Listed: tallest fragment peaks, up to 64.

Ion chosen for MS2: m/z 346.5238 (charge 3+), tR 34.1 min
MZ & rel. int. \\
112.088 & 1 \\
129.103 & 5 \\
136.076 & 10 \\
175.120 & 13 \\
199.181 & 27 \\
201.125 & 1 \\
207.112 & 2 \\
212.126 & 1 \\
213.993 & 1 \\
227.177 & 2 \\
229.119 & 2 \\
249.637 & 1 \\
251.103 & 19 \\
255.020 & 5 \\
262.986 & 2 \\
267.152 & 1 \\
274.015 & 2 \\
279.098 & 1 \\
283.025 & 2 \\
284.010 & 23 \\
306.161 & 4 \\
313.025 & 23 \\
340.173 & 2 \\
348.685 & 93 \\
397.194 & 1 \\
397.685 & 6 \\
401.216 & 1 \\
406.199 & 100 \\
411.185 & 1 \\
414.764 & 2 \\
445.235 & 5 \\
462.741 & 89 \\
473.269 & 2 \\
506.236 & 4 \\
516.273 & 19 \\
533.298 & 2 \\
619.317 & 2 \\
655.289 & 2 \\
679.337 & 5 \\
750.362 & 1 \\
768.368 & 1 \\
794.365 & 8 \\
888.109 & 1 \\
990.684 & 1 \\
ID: LIDYARMR (prob. 99%)
Modified residues: none
Formula: C45H76N14O12S
Monoisotopic mass: 1036.5488 Da
Mass error: +0.8 ppm
Intensity explained: 84%
From protein: Serine hydroxymethyltransferase, mitochondrial (SHMT2, P34897)
Taxon: Homo sapiens
Measured neutral mass: 1036.550 Da
Marked peaks:
  112.088 imm(R-NH3)
  136.076 imm(Y)
  175.120 y1
  199.181 a2
  201.125 int(ID-CO)
  227.177 b2
  229.119 int(ID)
  251.103 int(DY-CO)
  267.152 y4++
  279.098 int(DY)
  306.161 y2
  340.173 y5-NH3++
  348.685 y5++
  397.194 y6-H2O++
  397.685 y6-NH3++
  406.199 y6++
  445.235 y3-NH3
  462.741 y7++
  506.236 int(DYAR)
  516.273 y4-NH3
  533.298 y4
  679.337 y5-NH3
  794.365 y6-NH3

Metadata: Biological source: Homo sapiens. Enzymatic digestion was performed using trypsin. The data were collected using HCD fragmentation.